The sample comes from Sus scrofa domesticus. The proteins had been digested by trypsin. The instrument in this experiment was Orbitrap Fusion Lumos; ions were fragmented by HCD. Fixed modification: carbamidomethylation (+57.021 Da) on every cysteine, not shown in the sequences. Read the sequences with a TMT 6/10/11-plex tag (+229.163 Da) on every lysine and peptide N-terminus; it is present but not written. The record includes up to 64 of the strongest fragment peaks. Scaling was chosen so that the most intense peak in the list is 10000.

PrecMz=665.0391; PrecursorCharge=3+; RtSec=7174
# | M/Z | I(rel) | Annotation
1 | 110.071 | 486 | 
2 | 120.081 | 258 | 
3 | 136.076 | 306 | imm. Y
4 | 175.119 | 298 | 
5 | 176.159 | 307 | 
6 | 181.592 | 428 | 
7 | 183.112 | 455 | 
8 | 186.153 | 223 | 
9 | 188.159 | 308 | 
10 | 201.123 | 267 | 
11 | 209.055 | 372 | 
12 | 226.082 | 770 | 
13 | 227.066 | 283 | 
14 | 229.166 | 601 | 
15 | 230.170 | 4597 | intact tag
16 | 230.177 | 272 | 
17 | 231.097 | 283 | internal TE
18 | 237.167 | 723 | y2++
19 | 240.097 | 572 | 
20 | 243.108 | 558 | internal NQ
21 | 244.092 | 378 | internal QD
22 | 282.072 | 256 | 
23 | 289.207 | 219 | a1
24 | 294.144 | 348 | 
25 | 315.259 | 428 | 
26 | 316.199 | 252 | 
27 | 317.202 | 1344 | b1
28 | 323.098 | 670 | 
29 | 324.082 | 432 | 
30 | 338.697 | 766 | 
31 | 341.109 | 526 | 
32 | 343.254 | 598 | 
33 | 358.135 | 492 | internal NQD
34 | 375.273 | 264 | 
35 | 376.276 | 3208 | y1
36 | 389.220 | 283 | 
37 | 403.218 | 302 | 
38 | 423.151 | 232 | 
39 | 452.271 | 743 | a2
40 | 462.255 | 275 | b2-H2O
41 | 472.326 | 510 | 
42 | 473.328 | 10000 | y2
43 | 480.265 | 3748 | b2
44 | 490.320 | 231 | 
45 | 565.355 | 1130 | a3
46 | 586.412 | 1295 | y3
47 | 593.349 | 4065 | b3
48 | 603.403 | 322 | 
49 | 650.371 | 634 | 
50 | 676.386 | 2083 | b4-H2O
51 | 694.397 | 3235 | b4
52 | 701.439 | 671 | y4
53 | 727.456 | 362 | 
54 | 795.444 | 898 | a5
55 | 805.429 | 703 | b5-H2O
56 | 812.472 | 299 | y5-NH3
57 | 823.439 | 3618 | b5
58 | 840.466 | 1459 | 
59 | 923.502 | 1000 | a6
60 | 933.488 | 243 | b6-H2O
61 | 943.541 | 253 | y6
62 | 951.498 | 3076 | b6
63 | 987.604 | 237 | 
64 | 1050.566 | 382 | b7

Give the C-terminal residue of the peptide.
Lysine, i.e. K.

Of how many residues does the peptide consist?
A total of 13 residues.

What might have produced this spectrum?
SYLTEQVNQDLPK
Match confidence: 0.99
Other contenders: none

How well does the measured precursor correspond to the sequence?
The calculated m/z equals 665.0384; accordingly, the error equals +1.1 ppm.

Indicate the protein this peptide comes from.
Phosphoenolpyruvate carboxykinase [GTP], mitochondrial (PCK2, A0A8D0XWI0), residues 645 to 657.

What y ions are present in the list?
y1, y2, y3, y4 and y6.